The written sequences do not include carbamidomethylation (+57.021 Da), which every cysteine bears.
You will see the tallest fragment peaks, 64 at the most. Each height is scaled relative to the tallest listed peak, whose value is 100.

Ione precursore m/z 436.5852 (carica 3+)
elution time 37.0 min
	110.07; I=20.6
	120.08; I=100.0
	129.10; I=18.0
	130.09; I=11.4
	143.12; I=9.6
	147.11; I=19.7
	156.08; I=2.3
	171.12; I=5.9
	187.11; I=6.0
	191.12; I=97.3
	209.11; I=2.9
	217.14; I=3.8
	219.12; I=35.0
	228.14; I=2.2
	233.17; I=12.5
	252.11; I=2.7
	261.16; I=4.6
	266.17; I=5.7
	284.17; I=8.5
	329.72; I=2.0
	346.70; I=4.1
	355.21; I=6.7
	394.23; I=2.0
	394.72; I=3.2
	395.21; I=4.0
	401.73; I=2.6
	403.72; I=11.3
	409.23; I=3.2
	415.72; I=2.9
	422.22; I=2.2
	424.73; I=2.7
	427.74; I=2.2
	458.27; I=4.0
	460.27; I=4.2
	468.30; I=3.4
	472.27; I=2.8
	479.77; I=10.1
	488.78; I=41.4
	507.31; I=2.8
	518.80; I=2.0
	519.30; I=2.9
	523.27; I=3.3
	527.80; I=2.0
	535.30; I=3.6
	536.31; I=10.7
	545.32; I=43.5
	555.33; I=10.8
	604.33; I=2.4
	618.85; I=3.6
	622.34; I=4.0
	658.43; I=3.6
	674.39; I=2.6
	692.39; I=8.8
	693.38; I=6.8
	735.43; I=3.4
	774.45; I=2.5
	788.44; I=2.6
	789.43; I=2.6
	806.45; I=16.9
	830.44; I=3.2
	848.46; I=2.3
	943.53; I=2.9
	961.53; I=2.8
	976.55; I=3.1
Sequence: AFLGINHSIAHK
Probability correct: 70%
Other possibilities: AFLGINHSLAHK (30%)
Leucine and isoleucine cannot be told apart here.
Peak labels for the first candidate:
147.11  y_1
284.17  y_2
355.21  y_3
468.30  y_4
555.33  y_5
692.39  y_6
346.70  y_6++
403.72  y_7++
460.27  y_8++
976.55  y_9
488.78  y_9++
545.32  y_10++
618.85  y_11++
219.12  b_2
129.10  y_1-H2O
130.09  y_1-NH3
266.17  y_2-H2O
674.39  y_6-H2O
394.72  y_7-H2O++
395.21  y_7-NH3++
479.77  y_9-H2O++
536.31  y_10-H2O++
191.12  a_2
143.12  LG-CO internal
171.12  LG internal
209.11  AH internal
228.14  IN internal
233.17  FL-CO internal
252.11  NH internal
261.16  FL internal
409.23  HSIA internal
110.07  imm. H
120.08  imm. F

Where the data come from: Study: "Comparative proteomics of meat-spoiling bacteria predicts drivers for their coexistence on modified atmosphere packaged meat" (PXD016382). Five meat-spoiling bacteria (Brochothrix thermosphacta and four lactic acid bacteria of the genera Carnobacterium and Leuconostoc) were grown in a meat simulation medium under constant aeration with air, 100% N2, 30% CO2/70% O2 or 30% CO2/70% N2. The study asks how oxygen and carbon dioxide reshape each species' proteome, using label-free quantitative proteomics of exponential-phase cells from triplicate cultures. Conditions of this sample: material: bacterial cells; medium: meat simulation medium; time: exponential growth phase. Digest: trypsin. Spectra from Q Exactive HF-X, fragmentation method HCD.